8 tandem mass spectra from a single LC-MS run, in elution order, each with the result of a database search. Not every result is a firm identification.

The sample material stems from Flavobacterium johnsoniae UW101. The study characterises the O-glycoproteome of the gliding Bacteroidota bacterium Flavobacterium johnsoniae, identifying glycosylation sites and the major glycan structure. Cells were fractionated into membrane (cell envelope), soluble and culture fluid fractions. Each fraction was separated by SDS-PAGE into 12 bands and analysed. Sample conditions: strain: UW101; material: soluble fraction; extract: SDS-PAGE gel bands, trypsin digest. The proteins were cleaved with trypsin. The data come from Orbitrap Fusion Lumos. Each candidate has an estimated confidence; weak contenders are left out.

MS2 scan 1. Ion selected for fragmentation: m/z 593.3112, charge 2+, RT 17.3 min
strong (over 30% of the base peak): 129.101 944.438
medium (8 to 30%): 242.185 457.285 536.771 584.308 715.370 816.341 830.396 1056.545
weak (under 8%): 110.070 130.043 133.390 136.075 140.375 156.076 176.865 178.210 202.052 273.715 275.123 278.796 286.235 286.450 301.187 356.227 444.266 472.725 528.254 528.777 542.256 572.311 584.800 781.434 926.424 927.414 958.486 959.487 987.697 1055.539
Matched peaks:
129.10  y(1)-H2O
242.19  b(2)
301.19  y(3)
356.23  b(3)
457.29  y(4)
472.73  y(8)²⁺
528.25  y(9)-NH3²⁺
536.77  y(9)²⁺
572.31  y(5)
584.31  precursor-H2O²⁺
584.80  precursor-NH3²⁺
715.37  y(6)
830.40  y(7)
926.42  y(8)-H2O
927.41  y(8)-NH3
944.44  y(8)
Leading candidate: LKNDE[Methyl]DRPGK
Confidence in the match: 90%
Modifications: methylation on E5
Explained intensity: 73%
Cleavages seen: 7 of 9
From protein: Proline--tRNA ligase (proS, A5FA31)

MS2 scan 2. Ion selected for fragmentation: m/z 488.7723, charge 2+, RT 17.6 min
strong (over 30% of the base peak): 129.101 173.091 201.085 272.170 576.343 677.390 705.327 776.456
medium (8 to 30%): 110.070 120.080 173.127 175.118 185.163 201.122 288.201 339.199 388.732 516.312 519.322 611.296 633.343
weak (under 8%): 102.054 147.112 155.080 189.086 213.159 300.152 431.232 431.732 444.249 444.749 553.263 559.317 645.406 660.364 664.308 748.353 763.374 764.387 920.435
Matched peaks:
102.05  imm E
129.10  y(1)-H2O
147.11  y(1)
173.09  a(2)
173.13  internal-VT-CO
189.09  internal-ST
201.09  b(2)
201.12  internal-VT
300.15  b(3)
339.20  y(6)²⁺
388.73  y(7)²⁺
444.25  y(8)-H2O²⁺
444.75  y(8)-H2O²⁺+i
519.32  y(4)
559.32  y(5)-NH3
576.34  y(5)
660.36  y(6)-NH3
677.39  y(6)
776.46  y(7)
Leading candidate: AEVTGSTR[Dimethyl]K
Confidence in the match: 85%
Not ruled out: other (prob. 15%)
Modifications: dimethylation on R8
Explained intensity: 60%
Cleavages seen: 5 of 8
From protein: Large ribosomal subunit protein uL4 (rplD, A5FMY0)

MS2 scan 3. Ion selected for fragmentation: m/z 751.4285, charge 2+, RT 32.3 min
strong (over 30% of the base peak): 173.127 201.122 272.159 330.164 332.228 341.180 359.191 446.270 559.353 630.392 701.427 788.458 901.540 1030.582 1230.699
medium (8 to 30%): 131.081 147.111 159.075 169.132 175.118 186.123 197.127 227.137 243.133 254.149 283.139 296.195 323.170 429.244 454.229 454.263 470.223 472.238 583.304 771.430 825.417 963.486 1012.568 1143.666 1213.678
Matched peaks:
131.08  a(2)
147.11  y(1)
159.08  b(2)
173.13  internal-IS-CO
201.12  internal-IS
243.13  internal-LE
254.15  b(3)-H2O
272.16  b(3)
330.16  internal-SLE
332.23  y(2)
341.18  b(4)-H2O
359.19  b(4)
429.24  y(3)-NH3
446.27  y(3)
454.26  b(5)-H2O
559.35  y(4)
583.30  b(6)-H2O
630.39  y(5)
701.43  y(6)
771.43  y(7)-NH3
788.46  y(7)
901.54  y(8)
1012.57  y(9)-H2O
1030.58  y(9)
1143.67  y(10)
1213.68  y(11)-NH3
1230.70  y(11)
Leading candidate: SAISLELSAALNK[Carbamidomethyl]K
Confidence in the match: 85%
Not ruled out: other (prob. 15%)
Modifications: carbamidomethylation on K13
Explained intensity: 81%
Cleavages seen: 12 of 13
From protein: Sec translocon accessory complex subunit YajC (Fjoh_2203, A5FHU0)

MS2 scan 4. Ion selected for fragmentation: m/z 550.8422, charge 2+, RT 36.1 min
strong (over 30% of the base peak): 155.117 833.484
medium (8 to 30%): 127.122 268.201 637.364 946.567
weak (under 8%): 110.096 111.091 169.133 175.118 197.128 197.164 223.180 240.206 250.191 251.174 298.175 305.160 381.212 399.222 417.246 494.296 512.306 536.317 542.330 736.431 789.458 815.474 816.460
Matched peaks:
127.12  a(1)
155.12  b(1)
169.13  internal-PV-CO
175.12  y(1)
197.13  internal-PV
240.21  a(2)
250.19  b(2)-H2O
251.17  b(2)-NH3
268.20  b(2)
298.18  internal-PVT
305.16  y(2)-NH3
399.22  internal-PVTT
417.25  y(7)²⁺
512.31  internal-PVTTL
536.32  y(4)
542.33  precursor-NH3²⁺
637.36  y(5)
736.43  y(6)
815.47  y(7)-H2O
816.46  y(7)-NH3
833.48  y(7)
946.57  y(8)
Leading candidate: [Delta:H(2)C(2)]-KLPVTTLFR
Confidence in the match: 90%
Modifications: an acetaldehyde adduct on the N-terminus
Explained intensity: 92%
Cleavages seen: 6 of 8
From protein: DNA-directed RNA polymerase subunit beta (rpoB, A5FIJ3)

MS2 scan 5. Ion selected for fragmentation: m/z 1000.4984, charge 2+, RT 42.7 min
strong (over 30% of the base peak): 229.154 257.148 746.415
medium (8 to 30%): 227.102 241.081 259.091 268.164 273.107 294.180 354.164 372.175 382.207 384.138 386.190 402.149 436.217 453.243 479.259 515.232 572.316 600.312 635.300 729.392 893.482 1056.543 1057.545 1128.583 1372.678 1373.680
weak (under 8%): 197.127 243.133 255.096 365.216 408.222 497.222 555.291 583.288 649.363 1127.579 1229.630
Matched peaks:
229.15  a(2)
241.08  internal-EE-H2O
243.13  internal-EL
255.10  internal-E[Methyl]E-H2O
257.15  b(2)
259.09  internal-EE
268.16  internal-PGL
273.11  internal-E[Methyl]E
294.18  y(2)
354.16  internal-EEL-H2O
365.22  y(3)
372.18  internal-EEL
382.21  internal-PGLN
384.14  internal-E[Methyl]EE-H2O
386.19  b(3)
402.15  internal-E[Methyl]EE
453.24  internal-PGLNA
479.26  y(4)
497.22  b(4)-H2O
515.23  b(4)
600.31  internal-PGLNAF
649.36  y(6)
729.39  y(7)-NH3
746.42  y(7)
893.48  y(8)
1056.54  y(9)
1127.58  y(10)
1128.58  y(10)+i
1372.68  y(13)
1373.68  y(13)+i
Leading candidate: IE[Methyl]EELGSTAYFPGLNAFK
Confidence in the match: 45%
Not ruled out: IEEE[Methyl]LGSTAYFPGLNAFK (prob. 35%); IEE[Methyl]ELGSTAYFPGLNAFK (prob. 10%)
From protein: Enolase (eno, A5FN12)

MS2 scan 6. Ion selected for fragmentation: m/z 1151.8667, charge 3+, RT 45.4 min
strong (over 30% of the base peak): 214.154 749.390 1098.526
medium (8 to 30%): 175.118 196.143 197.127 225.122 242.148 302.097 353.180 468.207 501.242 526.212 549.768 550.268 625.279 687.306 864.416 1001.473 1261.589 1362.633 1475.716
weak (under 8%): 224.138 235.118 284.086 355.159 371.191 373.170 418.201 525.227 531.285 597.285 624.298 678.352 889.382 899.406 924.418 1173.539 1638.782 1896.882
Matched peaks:
175.12  y(1)
214.15  a(2)
224.14  b(2)-H2O
225.12  b(2)-NH3
235.12  internal-PH
242.15  b(2)
284.09  internal-EN[Deamidated]G-H2O
302.10  internal-EN[Deamidated]G
353.18  b(3)-H2O
371.19  b(3)
418.20  y(3)
468.21  b(4)-H2O
501.24  y(8)²⁺
525.23  b(5)-H2O
526.21  b(5)-NH3
531.29  y(4)
549.77  y(9)²⁺
550.27  y(9)²⁺+i
624.30  b(6)-H2O
625.28  b(6)-NH3
678.35  y(5)
749.39  y(6)
864.42  y(7)
899.41  b(16)-H2O²⁺
1001.47  y(8)
1098.53  y(9)
1173.54  b(11)-H2O
1261.59  y(10)
1362.63  y(11)
1475.72  y(12)
1638.78  y(13)
Leading candidate: QIEN[Deamidated]GVVDAYTHVMEQYLTYPHDAFLQDR
Confidence in the match: 95%
Modifications: deamidation on N4
Explained intensity: 85%
Cleavages seen: 14 of 28
From protein: Iron-containing alcohol dehydrogenase (Fjoh_0760, A5FLW9)

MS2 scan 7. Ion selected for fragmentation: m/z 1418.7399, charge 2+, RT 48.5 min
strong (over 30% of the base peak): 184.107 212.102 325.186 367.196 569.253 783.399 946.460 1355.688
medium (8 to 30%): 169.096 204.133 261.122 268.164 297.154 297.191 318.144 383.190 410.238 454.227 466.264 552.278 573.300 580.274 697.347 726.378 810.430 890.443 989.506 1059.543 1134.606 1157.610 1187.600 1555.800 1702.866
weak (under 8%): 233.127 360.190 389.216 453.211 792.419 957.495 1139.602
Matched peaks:
169.10  internal-PA
184.11  a(2)
204.13  y(2)
212.10  b(2)
233.13  internal-PY-CO
261.12  internal-PY
268.16  internal-PAV
297.15  internal-PAGA
297.19  a(3)
318.14  internal-YGP
325.19  b(3)
360.19  internal-PYV
367.20  y(3)
383.19  internal-PAVD
410.24  internal-PAGAI
454.23  internal-PAVDA
466.26  y(4)
569.25  internal-PAVDAD
573.30  internal-PAGAIY
580.27  internal-PYVYG
726.38  y(6)
783.40  y(7)
946.46  y(8)
1059.54  y(9)
1134.61  b(11)
1187.60  y(11)
1355.69  y(13)
1555.80  y(15)
1702.87  y(16)
Leading candidate: [Delta:H(2)C(2)]-NALPAVDADKLFSLPAGAIYGPYVYGK
Confidence in the match: 80%
Not ruled out: other (prob. 20%)

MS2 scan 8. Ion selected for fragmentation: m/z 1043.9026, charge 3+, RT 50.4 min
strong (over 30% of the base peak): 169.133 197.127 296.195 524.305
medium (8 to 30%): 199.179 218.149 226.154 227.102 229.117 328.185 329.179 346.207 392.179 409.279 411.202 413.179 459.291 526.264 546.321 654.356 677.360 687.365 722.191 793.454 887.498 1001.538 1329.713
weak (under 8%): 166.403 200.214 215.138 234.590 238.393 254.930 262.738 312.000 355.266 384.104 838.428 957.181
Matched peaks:
169.13  a(2)
197.13  b(2)
218.15  y(2)
226.15  internal-KP
227.10  internal-PE
229.12  internal-LD
296.20  b(3)
328.19  internal-VLD
329.18  y(3)-NH3
346.21  y(3)
392.18  internal-LDY
409.28  b(4)
413.18  internal-PEW
459.29  y(4)
524.31  b(5)
526.26  internal-PEWL
546.32  y(5)
677.36  y(6)
687.37  b(6)
887.50  y(8)
1001.54  y(9)
Leading candidate: [Delta:H(2)C(2)]-VAVLDYLKPEWLGYKDVINPIMSLQAK
Confidence in the match: 40%
Not ruled out: other (prob. 60%)